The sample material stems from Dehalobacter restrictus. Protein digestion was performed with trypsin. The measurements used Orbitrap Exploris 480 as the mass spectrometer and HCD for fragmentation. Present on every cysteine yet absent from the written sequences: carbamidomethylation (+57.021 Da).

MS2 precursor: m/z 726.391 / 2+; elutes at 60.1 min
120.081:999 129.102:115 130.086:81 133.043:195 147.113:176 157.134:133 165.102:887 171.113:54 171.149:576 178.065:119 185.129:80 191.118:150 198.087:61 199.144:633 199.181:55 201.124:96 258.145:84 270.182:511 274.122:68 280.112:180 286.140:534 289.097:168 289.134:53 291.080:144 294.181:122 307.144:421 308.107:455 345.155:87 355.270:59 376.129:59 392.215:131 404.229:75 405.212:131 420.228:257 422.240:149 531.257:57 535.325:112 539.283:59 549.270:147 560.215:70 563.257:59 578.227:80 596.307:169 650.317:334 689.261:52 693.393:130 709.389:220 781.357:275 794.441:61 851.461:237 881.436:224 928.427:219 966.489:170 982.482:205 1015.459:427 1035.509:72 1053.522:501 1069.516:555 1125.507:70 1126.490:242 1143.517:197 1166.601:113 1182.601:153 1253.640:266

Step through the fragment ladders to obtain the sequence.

Precursor record: m/z 726.391 | charge 2+ | neutral mass 1450.767 Da.

Series: y; read from: C-terminus; start: water plus a proton (19.018):
y1 147.113: +128.095 = K
y ion 392.215: +245.102 = a mass that would fit M + N
y ion 539.283: +147.068 = F
y ion 596.307: +57.024 = G
y ion 709.389: +113.082 = L/I
y ion 881.436: +172.047 = a mass that would fit D + G
y ion 982.482: +101.046 = T
y ion 1069.516: +87.034 = S
y ion 1182.601: +113.085 = L/I
y ion 1253.640: +71.039 = A
Delta (MH+ - last y): 198.13 = a gap consistent with V + V

Series: b; read from: N-terminus; start: a proton (1.007):
b2 199.144: +198.137 = a gap consistent with V + V
b3 270.182: +71.038 = A

From these steps alone: [gap 198.137]ALST[gap 172.047]LGF[gap 245.102]K. Leu and Ile weigh the same, so both are written L.

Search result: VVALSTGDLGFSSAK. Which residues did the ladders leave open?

- VV: calculated 198.137, observed 198.137
- GD: calculated 172.048, observed 172.047
- SSA: calculated 245.101, observed 245.102
The peptide's calculated mass is 1450.767 Da.

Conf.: almost certain
Fragment annotation: y1 = 147.113 | y4 = 392.215 | y5 = 539.283 | y6 = 596.307 | y7 = 709.389 | y9 = 881.436 | y10 = 982.482 | y11 = 1069.516 | y12 = 1182.601 | y13 = 1253.640 | b2 = 199.144 | b3 = 270.182 | y1-H2O = 129.102 | y1-NH3 = 130.086 | y2-NH3 = 201.124 | a2 = 171.149 | GDL internal = 286.140 | LGFS internal = 405.212 | imm F = 120.081
Looks chimeric with: FCQSFMTELCK/2 at m/z 725.81, with y2 = 307.144 | b2 = 308.107 | y3 = 420.228 | y4 = 549.270 | y5 = 650.317 | y6 = 781.357 | y7 = 928.427 | y8 = 1015.459 | y9 = 1143.517